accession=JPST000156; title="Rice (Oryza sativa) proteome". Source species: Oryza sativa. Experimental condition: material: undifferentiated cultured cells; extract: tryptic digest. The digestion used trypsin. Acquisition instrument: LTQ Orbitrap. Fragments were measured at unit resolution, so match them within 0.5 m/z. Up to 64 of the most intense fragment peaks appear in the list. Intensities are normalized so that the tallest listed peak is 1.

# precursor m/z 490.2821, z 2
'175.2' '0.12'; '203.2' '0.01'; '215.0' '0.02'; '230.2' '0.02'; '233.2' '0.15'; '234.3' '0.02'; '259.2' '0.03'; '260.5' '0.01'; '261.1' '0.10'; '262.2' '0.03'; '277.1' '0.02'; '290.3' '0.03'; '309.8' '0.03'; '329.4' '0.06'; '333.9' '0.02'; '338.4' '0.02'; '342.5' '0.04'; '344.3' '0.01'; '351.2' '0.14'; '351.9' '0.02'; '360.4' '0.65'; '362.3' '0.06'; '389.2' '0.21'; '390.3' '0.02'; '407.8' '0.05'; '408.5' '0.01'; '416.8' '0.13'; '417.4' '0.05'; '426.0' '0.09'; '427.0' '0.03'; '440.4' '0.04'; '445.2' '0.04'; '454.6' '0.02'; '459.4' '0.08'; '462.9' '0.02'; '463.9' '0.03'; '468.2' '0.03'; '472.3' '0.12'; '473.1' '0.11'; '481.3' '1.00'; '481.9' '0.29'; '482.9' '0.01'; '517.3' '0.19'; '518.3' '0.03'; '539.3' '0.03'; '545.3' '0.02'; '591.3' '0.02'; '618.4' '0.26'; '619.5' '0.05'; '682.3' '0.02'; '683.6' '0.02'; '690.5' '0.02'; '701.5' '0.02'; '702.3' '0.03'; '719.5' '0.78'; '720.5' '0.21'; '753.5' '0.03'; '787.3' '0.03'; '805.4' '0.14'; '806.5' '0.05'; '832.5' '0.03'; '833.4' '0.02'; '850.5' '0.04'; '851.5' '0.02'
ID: FLTTKVDR
Estimated probability: 0.99
Alternatives: none
Chemical formula: C44H74N12O13
Error: -0.2 ppm
Intensity explained: 75%
Bonds covered: 7 of 7
Precursor neutral mass: 978.550 Da
Fragment ions:
'175.2' '0.12' (y1+); '203.2' '0.01' (none); '215.0' '0.02' (none); '230.2' '0.02' (none); '233.2' '0.15' (a2+); '234.3' '0.02' (none); '259.2' '0.03' (y4++); '260.5' '0.01' (none); '261.1' '0.10' (b2+); '262.2' '0.03' (none); '277.1' '0.02' (none); '290.3' '0.03' (y2+); '309.8' '0.03' (y5++); '329.4' '0.06' (none); '333.9' '0.02' (none); '338.4' '0.02' (none); '342.5' '0.04' (none); '344.3' '0.01' (none); '351.2' '0.14' (y6-H2O++); '351.9' '0.02' (none); '360.4' '0.65' (y6++); '362.3' '0.06' (b3+); '389.2' '0.21' (y3+); '390.3' '0.02' (y3+ isotope); '407.8' '0.05' (none); '408.5' '0.01' (none); '416.8' '0.13' (y7++); '417.4' '0.05' (none); '426.0' '0.09' (none); '427.0' '0.03' (none); '440.4' '0.04' (none); '445.2' '0.04' (b4-H2O+); '454.6' '0.02' (none); '459.4' '0.08' (none); '462.9' '0.02' (none); '463.9' '0.03' (none); '468.2' '0.03' (none); '472.3' '0.12' (none); '473.1' '0.11' (none); '481.3' '1.00' (precursor-H2O++); '481.9' '0.29' (none); '482.9' '0.01' (none); '517.3' '0.19' (y4+); '518.3' '0.03' (y4+ isotope); '539.3' '0.03' (none); '545.3' '0.02' (none); '591.3' '0.02' (b5+); '618.4' '0.26' (y5+); '619.5' '0.05' (y5+ isotope); '682.3' '0.02' (none); '683.6' '0.02' (none); '690.5' '0.02' (b6+); '701.5' '0.02' (y6-H2O+); '702.3' '0.03' (none); '719.5' '0.78' (y6+); '720.5' '0.21' (y6+ isotope); '753.5' '0.03' (none); '787.3' '0.03' (none); '805.4' '0.14' (b7+); '806.5' '0.05' (b7+ isotope); '832.5' '0.03' (y7+); '833.4' '0.02' (y7+ isotope); '850.5' '0.04' (none); '851.5' '0.02' (none)